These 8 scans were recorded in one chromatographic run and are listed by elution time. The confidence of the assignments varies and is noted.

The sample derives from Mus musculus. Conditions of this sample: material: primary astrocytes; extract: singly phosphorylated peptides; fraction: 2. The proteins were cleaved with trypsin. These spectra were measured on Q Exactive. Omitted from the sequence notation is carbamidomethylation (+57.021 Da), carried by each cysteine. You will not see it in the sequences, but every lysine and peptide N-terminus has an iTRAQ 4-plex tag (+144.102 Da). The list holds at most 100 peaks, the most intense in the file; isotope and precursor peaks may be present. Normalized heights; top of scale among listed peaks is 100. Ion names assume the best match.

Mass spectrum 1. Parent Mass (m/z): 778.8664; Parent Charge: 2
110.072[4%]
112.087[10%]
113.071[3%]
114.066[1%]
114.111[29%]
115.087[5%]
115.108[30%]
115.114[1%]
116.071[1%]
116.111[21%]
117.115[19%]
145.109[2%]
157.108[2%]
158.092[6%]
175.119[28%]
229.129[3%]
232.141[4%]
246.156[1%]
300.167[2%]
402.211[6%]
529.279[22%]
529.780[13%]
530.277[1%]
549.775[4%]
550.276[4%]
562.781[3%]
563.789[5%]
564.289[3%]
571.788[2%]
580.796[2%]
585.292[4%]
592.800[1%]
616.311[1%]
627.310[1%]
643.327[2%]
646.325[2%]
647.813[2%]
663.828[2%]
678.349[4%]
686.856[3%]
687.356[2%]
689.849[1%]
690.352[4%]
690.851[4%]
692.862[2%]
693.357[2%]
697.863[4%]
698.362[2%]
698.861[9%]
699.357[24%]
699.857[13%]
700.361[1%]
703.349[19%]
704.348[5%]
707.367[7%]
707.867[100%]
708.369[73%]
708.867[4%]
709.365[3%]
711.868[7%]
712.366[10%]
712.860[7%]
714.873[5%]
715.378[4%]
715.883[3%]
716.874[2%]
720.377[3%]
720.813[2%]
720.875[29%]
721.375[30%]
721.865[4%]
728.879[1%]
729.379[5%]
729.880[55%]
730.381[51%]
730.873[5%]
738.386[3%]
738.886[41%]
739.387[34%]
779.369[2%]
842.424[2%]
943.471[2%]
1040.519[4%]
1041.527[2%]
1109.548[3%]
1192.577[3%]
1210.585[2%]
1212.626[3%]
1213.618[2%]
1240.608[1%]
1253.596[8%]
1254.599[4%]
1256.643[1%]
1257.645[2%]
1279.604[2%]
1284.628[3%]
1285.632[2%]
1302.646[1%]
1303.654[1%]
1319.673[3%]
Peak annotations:
175.12  y1+
246.16  y2+
646.33  y8+
703.35  y9+
529.28  y12++
232.14  b1+
157.11  y1-H2O+
158.09  y1-NH3+
229.13  y2-NH3+
300.17  y3-NH3+
842.42  y10-NH3+
943.47  y11-NH3+
1040.52  y12-NH3+
563.79  y13-H3PO4++
402.21  b3-H3PO4+
571.79  b12-H3PO4++
1284.63  b14-H3PO4+
729.88  precursor-H3PO4++
112.09  imm. R-NH3
145.11  whole tag
114.11  tag reporter
115.11  tag reporter
115.11  tag reporter
116.11  tag reporter
117.12  tag reporter
529.78  y12++ isotope
530.28  y12++ 2nd isotope
564.29  y13-H3PO4++ isotope
704.35  y9+ isotope
730.38  precursor-H3PO4++ isotope
1041.53  y12-NH3+ isotope
1285.63  b14-H3PO4+ isotope
Top candidate: STS[Phospho]PTRGGGGSAAAR, secure, 99%
Mods: phosphorylation on S3
Formula: C55[13C]3H102N22[15N]O25P
Calculated mass: 1555.7226 Da
Mass error: -2.8 ppm
Matched intensity: 40%
Backbone bonds with an ion: 6 of 14

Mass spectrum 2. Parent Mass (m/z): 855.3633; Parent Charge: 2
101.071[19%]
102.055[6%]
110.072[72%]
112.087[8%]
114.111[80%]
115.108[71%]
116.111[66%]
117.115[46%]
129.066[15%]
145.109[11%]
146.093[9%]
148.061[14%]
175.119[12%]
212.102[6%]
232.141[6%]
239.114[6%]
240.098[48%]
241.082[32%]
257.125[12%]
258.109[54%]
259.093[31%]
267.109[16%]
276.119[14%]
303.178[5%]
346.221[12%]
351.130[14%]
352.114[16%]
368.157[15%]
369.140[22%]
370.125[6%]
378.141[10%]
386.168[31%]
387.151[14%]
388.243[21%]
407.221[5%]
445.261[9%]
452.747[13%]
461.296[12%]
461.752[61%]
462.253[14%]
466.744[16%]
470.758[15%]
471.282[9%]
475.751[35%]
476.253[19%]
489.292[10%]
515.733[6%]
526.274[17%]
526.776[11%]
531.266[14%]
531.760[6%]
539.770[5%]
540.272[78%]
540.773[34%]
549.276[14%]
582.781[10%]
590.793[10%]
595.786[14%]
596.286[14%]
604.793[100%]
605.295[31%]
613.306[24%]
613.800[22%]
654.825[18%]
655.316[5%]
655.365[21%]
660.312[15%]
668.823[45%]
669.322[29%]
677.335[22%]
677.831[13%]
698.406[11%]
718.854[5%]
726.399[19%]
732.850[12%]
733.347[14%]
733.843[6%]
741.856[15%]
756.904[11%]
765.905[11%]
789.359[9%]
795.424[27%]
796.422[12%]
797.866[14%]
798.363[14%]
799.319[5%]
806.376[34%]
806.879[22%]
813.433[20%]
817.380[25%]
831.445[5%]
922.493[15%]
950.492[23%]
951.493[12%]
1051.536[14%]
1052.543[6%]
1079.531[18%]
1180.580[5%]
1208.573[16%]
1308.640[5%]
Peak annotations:
148.06  y1+
276.12  y2+
799.32  y6+
232.14  b1+
388.24  b2+
489.29  b3+
258.11  y2-H2O+
259.09  y2-NH3+
386.17  y3-H2O+
387.15  y3-NH3+
471.28  b3-H2O+
655.37  b5-H3PO4+
726.40  b6-H3PO4+
813.43  b7-H3PO4+
407.22  b7-H3PO4++
950.49  b8-H3PO4+
475.75  b8-H3PO4++
515.73  b8-H2O++
1079.53  b9-H3PO4+
540.27  b9-H3PO4++
1208.57  b10-H3PO4+
604.79  b10-H3PO4++
668.82  b11-H3PO4++
732.85  b12-H3PO4++
461.30  a3+
806.38  precursor-H3PO4++
239.11  int HE-CO
257.13  int QQ
267.11  int HE
101.07  imm. Q
102.06  imm. E
110.07  imm. H
112.09  imm. R-NH3
145.11  whole tag
114.11  tag reporter
115.11  tag reporter
116.11  tag reporter
117.12  tag reporter
476.25  b8-H3PO4++ isotope
540.77  b9-H3PO4++ isotope
605.30  b10-H3PO4++ isotope
669.32  b11-H3PO4++ isotope
733.35  b12-H3PO4++ isotope
733.84  b12-H3PO4++ 2nd isotope
806.88  precursor-H3PO4++ isotope
951.49  b8-H3PO4+ isotope
Top candidate: SRTPS[Phospho]ASHEEQQE, uncertain, 60%; else SRTPSAS[Phospho]HEEQQE, outside chance, 25%; else SRT[Phospho]PSASHEEQQE, outside chance, 10%

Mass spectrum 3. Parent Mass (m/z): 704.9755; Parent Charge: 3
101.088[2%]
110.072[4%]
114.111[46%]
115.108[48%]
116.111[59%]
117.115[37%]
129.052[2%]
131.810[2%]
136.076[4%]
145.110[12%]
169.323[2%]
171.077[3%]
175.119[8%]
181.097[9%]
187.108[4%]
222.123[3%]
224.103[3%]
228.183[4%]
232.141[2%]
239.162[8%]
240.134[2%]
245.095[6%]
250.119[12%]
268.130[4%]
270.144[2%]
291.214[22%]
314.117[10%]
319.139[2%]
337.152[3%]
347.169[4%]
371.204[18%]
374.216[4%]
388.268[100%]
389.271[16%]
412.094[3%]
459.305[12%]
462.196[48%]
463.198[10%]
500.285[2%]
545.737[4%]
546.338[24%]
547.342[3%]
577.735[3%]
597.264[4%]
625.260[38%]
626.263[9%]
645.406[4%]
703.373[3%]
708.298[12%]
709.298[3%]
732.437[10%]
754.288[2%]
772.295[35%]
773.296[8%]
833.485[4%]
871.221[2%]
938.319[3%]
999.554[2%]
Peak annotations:
291.21  y1+
388.27  y2+
459.31  y3+
546.34  y4+
645.41  y5+
732.44  y6+
833.49  y7+
232.14  b1+
347.17  b2+
462.20  b3+
625.26  b4+
772.30  b5+
999.55  y9-H3PO4+
500.29  y9-H3PO4++
708.30  b5-CH4SO+
754.29  b5-H2O+
597.26  a4+
187.11  int SV
245.10  int M[Oxidation]P
412.09  int PM[Oxidation]S[Phospho]
136.08  imm. Y
145.11  whole tag
114.11  tag reporter
115.11  tag reporter
116.11  tag reporter
117.12  tag reporter
389.27  y2+ isotope
463.20  b3+ isotope
547.34  y4+ isotope
626.26  b4+ isotope
709.30  b5-CH4SO+ isotope
773.30  b5+ isotope
Top candidate: SDDYM[Oxidation]PM[Oxidation]S[Phospho]PTSVSAPK, secure, 98%
Mods: oxidation on M5, oxidation on M7 and phosphorylation on S8
Formula: C80[13C]6H138N19[15N]2O34PS2
Calculated mass: 2111.9036 Da
Mass error: +0.5 ppm
Matched intensity: 83%
Backbone bonds with an ion: 12 of 15

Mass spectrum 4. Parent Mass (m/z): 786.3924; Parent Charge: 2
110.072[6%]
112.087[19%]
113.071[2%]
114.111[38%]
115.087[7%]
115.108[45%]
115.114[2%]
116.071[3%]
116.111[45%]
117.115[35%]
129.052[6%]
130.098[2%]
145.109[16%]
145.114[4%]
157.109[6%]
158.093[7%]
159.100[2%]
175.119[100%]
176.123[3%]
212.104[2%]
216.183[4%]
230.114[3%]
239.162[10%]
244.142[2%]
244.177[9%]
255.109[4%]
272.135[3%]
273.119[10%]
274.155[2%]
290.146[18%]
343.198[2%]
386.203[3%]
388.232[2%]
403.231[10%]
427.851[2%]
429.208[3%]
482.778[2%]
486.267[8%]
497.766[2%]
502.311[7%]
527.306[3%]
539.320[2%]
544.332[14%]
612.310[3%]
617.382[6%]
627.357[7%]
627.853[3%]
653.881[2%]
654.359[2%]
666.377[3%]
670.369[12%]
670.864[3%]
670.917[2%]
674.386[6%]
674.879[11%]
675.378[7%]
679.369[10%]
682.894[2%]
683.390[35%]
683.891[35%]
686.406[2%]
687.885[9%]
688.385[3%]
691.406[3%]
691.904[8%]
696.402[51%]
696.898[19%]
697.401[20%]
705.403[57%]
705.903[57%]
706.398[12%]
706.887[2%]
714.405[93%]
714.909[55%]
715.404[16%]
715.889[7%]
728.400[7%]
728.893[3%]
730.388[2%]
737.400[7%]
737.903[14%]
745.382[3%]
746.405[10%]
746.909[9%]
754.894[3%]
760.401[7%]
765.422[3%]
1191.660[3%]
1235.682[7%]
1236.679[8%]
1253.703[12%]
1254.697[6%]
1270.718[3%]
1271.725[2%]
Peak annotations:
175.12  y1+
290.15  y2+
403.23  y3+
760.40  y6+
244.18  b1+
388.23  b3+
544.33  b4+
157.11  y1-H2O+
158.09  y1-NH3+
272.14  y2-H2O+
273.12  y2-NH3+
386.20  y3-NH3+
486.27  y4-CH4SO+
696.40  y6-CH4SO+
527.31  b4-NH3+
714.41  b6-H3PO4+
216.18  a1+
737.40  precursor-H3PO4++
112.09  imm. R-NH3
145.11  whole tag
114.11  tag reporter
115.11  tag reporter
115.11  tag reporter
116.11  tag reporter
117.12  tag reporter
176.12  y1+ isotope
697.40  y6-CH4SO+ isotope
715.40  b6-H3PO4+ isotope
Top candidate: VSGRTS[Phospho]PLM[Oxidation]LDR, probable, 95%; else VSGRT[Phospho]SPLM[Oxidation]LDR, outside chance, 5%
Mods: phosphorylation on S6 and oxidation on M9
Formula: C59[13C]3H111N19[15N]O23PS
Calculated mass: 1570.7660 Da
Mass error: +2.7 ppm
Matched intensity: 52%
Backbone bonds with an ion: 7 of 11

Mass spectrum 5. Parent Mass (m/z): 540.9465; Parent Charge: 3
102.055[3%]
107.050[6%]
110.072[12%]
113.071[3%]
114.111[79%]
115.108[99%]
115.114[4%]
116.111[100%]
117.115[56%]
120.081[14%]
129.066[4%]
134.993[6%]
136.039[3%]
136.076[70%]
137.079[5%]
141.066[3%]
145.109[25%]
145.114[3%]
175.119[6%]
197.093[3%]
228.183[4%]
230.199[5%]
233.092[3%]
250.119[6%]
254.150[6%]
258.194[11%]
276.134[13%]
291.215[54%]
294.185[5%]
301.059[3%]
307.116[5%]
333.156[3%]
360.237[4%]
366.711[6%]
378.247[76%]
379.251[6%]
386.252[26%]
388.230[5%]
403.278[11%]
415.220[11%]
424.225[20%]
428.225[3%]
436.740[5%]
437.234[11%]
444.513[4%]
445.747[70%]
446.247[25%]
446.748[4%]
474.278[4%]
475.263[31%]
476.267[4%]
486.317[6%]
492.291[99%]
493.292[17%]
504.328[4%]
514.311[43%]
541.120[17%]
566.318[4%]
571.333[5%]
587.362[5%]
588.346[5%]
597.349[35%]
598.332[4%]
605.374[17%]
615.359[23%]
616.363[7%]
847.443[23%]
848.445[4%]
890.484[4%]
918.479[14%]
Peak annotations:
291.22  y1+
378.25  y2+
492.29  y3+
605.37  y4+
258.19  b1+
386.25  b2+
514.31  b3+
615.36  b4+
360.24  y2-H2O+
474.28  y3-H2O+
475.26  y3-NH3+
587.36  y4-H2O+
588.35  y4-NH3+
294.19  y4-H2O++
597.35  b4-H2O+
598.33  b4-NH3+
847.44  b6-H3PO4+
918.48  b7-H3PO4+
230.20  a1+
486.32  a3+
136.08  imm. Y
145.11  whole tag
114.11  tag reporter
115.11  tag reporter
115.11  tag reporter
116.11  tag reporter
117.12  tag reporter
137.08  imm. Y isotope
379.25  y2+ isotope
476.27  y3-NH3+ isotope
493.29  y3+ isotope
616.36  b4+ isotope
848.45  b6-H3PO4+ isotope
Top candidate: LQQTYS[Phospho]ALNSK, secure, 99%
Mods: phosphorylation on S6
Formula: C62[13C]6H114N17[15N]2O24P
Calculated mass: 1619.8164 Da
Mass error: +0.8 ppm
Matched intensity: 75%
Backbone bonds with an ion: 8 of 10

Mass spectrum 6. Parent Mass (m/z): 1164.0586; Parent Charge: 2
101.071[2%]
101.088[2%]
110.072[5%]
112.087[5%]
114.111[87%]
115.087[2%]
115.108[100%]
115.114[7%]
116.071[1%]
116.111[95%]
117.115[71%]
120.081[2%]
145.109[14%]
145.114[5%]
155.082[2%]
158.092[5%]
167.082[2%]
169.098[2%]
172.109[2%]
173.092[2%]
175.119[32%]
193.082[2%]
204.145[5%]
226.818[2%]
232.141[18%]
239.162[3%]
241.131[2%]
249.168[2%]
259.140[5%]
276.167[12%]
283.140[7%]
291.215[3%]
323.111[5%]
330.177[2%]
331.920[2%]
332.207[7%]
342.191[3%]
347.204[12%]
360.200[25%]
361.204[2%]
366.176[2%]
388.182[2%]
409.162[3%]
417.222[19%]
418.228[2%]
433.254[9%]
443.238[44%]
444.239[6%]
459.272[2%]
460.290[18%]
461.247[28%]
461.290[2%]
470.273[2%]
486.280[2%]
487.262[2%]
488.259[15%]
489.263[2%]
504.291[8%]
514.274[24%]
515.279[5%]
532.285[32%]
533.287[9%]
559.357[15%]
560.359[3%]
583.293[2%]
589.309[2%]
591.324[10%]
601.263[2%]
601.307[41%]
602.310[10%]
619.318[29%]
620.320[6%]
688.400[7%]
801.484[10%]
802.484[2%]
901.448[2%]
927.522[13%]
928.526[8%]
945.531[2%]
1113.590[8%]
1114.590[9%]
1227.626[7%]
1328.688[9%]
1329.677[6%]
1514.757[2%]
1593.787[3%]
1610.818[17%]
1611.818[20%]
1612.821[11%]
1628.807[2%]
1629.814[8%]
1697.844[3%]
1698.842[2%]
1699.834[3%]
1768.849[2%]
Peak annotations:
175.12  y1+
276.17  y2+
347.20  y3+
460.29  y4+
559.36  y5+
688.40  y6+
801.48  y7+
232.14  b1+
360.20  b2+
461.25  b3+
532.29  b4+
619.32  b5+
901.45  b8+
158.09  y1-NH3+
259.14  y2-NH3+
330.18  y3-NH3+
927.52  y9-H3PO4+
1113.59  y11-H3PO4+
1227.63  y12-H3PO4+
1328.69  y13-H3PO4+
1610.82  y16-H3PO4+
1697.84  y17-H3PO4+
342.19  b2-H2O+
443.24  b3-H2O+
514.27  b4-H2O+
601.31  b5-H2O+
204.15  a1+
332.21  a2+
433.25  a3+
504.29  a4+
591.32  a5+
155.08  int PG
173.09  int TA
283.14  int PGQ
388.18  int QTAS
101.07  imm. Q
112.09  imm. R-NH3
145.11  whole tag
114.11  tag reporter
115.11  tag reporter
115.11  tag reporter
116.11  tag reporter
117.12  tag reporter
361.20  b2+ isotope
444.24  b3-H2O+ isotope
461.29  y4+ isotope
515.28  b4-H2O+ isotope
533.29  b4+ isotope
560.36  y5+ isotope
602.31  b5-H2O+ isotope
620.32  b5+ isotope
802.48  y7+ isotope
928.53  y9-H3PO4+ isotope
1114.59  y11-H3PO4+ isotope
1611.82  y16-H3PO4+ isotope
1612.82  y16-H3PO4+ 2nd isotope
1698.84  y17-H3PO4+ isotope
1699.83  y17-H3PO4+ 2nd isotope
Top candidate: SQTASPGQTNGEGS[Phospho]LEVLATR, probable, 95%
Mods: phosphorylation on S14
Formula: C89[13C]3H156N28[15N]O39P
Calculated mass: 2326.0924 Da
Mass error: +4.4 ppm
Matched intensity: 88%
Backbone bonds with an ion: 13 of 20

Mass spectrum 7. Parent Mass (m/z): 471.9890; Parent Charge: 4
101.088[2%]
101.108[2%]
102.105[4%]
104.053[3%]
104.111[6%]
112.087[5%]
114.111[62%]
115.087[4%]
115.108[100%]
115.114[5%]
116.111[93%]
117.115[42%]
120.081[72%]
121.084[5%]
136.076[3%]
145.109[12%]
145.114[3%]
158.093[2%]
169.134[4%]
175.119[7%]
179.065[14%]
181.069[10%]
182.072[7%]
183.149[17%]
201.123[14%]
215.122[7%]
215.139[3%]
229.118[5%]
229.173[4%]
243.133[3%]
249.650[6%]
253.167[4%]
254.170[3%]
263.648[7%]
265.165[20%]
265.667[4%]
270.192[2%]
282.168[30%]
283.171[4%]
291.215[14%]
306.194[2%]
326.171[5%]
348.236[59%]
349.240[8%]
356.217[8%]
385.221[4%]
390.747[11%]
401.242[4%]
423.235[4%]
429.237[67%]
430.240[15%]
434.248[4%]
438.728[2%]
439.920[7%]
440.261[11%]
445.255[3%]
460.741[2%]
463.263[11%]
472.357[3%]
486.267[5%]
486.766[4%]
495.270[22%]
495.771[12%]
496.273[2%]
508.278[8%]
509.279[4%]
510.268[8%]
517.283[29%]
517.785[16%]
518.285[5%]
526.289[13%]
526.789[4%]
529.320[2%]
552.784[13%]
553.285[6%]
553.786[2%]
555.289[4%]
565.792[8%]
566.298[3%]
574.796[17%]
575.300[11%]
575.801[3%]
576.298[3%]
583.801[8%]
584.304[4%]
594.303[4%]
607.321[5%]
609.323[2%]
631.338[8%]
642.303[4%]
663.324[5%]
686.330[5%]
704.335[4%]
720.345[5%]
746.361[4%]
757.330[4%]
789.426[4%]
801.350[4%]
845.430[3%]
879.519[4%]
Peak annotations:
291.22  y1+
348.24  y2+
463.26  y3+
594.30  y4+
282.17  b1+
429.24  b2+
215.12  b2++
526.29  b3+
263.65  b3++
434.25  b6++
445.26  y3-H2O+
663.32  y5-H3PO4+
460.74  y7-H3PO4++
517.28  y8-H3PO4++
574.80  y9-H3PO4++
631.34  y10-H3PO4++
720.35  y11-NH3++
508.28  b3-H2O+
401.24  a2+
201.12  int LD-CO
229.12  int LD
270.19  int LR
326.17  int PLD
385.22  int DLR
486.27  int DLRT
104.05  imm. M
112.09  imm. R-NH3
120.08  imm. F
145.11  whole tag
114.11  tag reporter
115.11  tag reporter
115.11  tag reporter
116.11  tag reporter
117.12  tag reporter
121.08  imm. F isotope
283.17  b1+ isotope
349.24  y2+ isotope
430.24  b2+ isotope
509.28  b3-H2O+ isotope
517.79  y8-H3PO4++ isotope
518.29  y8-H3PO4++ 2nd isotope
575.30  y9-H3PO4++ isotope
575.80  y9-H3PO4++ 2nd isotope
576.30  y9-H3PO4++ 3rd isotope
Top candidate: HFPLDLRTS[Phospho]MDGK, favoured, 80%; else HFPLDLRT[Phospho]SMDGK, outside chance, 15%

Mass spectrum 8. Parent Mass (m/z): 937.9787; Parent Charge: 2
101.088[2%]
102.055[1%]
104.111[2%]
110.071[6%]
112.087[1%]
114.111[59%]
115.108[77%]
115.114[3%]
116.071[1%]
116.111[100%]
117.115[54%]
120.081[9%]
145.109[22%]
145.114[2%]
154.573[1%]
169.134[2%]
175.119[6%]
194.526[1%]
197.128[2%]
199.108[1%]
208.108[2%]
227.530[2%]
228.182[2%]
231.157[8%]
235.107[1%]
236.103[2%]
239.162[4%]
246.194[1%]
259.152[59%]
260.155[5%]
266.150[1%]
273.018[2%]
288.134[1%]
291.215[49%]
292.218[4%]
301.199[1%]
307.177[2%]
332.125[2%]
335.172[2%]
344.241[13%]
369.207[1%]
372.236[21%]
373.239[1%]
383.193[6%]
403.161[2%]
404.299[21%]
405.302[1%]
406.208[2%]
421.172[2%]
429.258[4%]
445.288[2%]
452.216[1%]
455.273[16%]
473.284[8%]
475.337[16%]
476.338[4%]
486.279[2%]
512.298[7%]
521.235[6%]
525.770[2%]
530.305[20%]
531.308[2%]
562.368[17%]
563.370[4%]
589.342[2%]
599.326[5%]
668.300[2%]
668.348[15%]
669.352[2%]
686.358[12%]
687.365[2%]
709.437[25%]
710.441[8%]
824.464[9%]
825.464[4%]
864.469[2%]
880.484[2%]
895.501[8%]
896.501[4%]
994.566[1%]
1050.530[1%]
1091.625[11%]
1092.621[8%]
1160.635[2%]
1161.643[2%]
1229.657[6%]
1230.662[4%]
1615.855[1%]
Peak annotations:
291.22  y1+
404.30  y2+
475.34  y3+
562.37  y4+
709.44  y5+
824.46  y6+
895.50  y7+
994.57  y8+
1091.63  y9+
259.15  b1+
372.24  b2+
473.28  b3+
530.31  b4+
1160.64  y10-H3PO4+
455.27  b3-H2O+
512.30  b4-H2O+
599.33  b5-H2O+
686.36  b6-H3PO4+
231.16  a1+
344.24  a2+
445.29  a3+
169.13  int PV-CO
197.13  int PV
235.11  int FS
383.19  int PVAD
421.17  int ADFS
120.08  imm. F
145.11  whole tag
114.11  tag reporter
115.11  tag reporter
115.11  tag reporter
116.11  tag reporter
117.12  tag reporter
260.16  b1+ isotope
292.22  y1+ isotope
373.24  b2+ isotope
405.30  y2+ isotope
476.34  y3+ isotope
531.31  b4+ isotope
563.37  y4+ isotope
687.37  b6-H3PO4+ isotope
710.44  y5+ isotope
825.46  y6+ isotope
896.50  y7+ isotope
1092.62  y9+ isotope
1161.64  y10-H3PO4+ isotope
Top candidate: NITGSS[Phospho]PVADFSAIK, favoured, 65%; else NITGS[Phospho]SPVADFSAIK, outside chance, 35%